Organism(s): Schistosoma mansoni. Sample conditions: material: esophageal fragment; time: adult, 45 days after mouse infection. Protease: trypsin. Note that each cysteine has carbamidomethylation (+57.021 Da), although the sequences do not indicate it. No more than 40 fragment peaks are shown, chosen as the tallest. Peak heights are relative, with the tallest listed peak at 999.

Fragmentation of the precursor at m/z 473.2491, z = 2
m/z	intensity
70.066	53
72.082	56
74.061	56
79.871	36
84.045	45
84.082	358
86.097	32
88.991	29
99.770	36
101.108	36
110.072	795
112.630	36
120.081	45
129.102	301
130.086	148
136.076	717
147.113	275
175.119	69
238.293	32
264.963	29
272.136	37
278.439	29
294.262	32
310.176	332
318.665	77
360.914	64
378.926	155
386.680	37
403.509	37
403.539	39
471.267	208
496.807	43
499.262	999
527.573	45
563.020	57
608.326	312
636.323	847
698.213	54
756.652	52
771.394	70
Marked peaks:
147.113	y1
310.176	y2
272.136	b2
499.262	b5
636.323	b6
318.665	b6++
129.102	y1-H2O
130.086	y1-NH3
471.267	a5
608.326	a6
84.082	K-NH3 immonium
86.097	L/I immonium
101.108	K immonium
110.072	H immonium
136.076	Y immonium
Rank 1: RDGGLHYK [90%]
Modifications: none | Precursor error: +0.9 ppm | Matched intensity: 82% | Backbone bonds with an ion: 4 of 7 | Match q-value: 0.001 | Order not shown by the fragments: R1-D2, G3-L5